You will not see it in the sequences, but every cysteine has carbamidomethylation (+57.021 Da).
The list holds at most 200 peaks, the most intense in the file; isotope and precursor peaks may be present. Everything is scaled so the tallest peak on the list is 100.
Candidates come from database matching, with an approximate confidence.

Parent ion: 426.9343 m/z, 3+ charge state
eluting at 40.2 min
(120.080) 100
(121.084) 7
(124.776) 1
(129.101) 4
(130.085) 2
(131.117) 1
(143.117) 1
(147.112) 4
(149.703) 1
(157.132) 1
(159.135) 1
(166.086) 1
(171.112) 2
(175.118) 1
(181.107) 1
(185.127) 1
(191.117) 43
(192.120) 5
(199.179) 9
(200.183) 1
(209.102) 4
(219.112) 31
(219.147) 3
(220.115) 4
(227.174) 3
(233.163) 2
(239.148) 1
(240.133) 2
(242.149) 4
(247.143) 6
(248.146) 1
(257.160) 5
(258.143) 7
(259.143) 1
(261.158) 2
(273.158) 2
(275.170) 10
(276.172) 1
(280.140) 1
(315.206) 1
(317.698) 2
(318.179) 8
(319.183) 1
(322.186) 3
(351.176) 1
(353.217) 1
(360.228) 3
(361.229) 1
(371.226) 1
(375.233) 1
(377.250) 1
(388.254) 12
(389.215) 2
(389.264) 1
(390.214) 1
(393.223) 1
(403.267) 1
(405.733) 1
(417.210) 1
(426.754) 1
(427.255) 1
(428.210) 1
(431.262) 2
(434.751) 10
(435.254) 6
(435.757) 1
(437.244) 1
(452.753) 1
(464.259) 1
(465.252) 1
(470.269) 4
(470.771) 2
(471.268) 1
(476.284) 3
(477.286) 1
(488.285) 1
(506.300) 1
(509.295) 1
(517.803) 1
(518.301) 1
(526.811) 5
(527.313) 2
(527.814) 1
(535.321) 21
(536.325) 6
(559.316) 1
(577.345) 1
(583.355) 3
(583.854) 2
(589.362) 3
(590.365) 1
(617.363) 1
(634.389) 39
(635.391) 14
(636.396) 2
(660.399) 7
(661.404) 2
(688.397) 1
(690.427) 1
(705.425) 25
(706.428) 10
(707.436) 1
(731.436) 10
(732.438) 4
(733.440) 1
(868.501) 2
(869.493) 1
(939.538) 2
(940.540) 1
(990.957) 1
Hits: {"LLLAHAALTSIR": "probable"}
Modified residues: none
Precursor error: -0.7 ppm
Explained intensity: 17%
Bond coverage: 10 of 11
Protein: MICOS complex subunit MIC60-2 (immt-2, Q9XXN2)
Residues: 640-651
Measured neutral mass: 1277.781 Da
Peaks accounted for: 731.436 = y7, 434.751 = y8^2+, 199.179 = a2, 660.399 = y6, 435.254 = y8^2+ iso1, 526.811 = y10^2+, 470.269 = y9^2+, 732.438 = y7 iso1, 583.355 = y11^2+, 589.362 = y5, 476.284 = y4, 227.174 = b2, 583.854 = y11^2+ iso1, 661.404 = y6 iso1, 868.501 = y8, 470.771 = y9^2+ iso1, 939.538 = y9, 527.313 = y10^2+ iso1, 175.118 = y1, 518.301 = y10-17^2+, 527.814 = y10^2+ iso2, 200.183 = a2 iso1, 375.233 = y3, 940.540 = y9 iso1, 690.427 = b7, 435.757 = y8^2+ iso2, 590.365 = y5 iso1, 733.440 = y7 iso2, 477.286 = y4 iso1, 471.268 = y9^2+ iso2, 517.803 = y10-18^2+

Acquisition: Organism: Caenorhabditis elegans. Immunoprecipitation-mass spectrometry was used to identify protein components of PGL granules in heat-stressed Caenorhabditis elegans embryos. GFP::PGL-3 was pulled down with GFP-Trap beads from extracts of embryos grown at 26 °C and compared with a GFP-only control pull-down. The sample: material: embryos; treatment: heat stress (26 °C); extract: GFP-Trap immunoprecipitation. Proteolysis: trypsin. The spectra come from Orbitrap Exploris 480, and fragmentation was by HCD.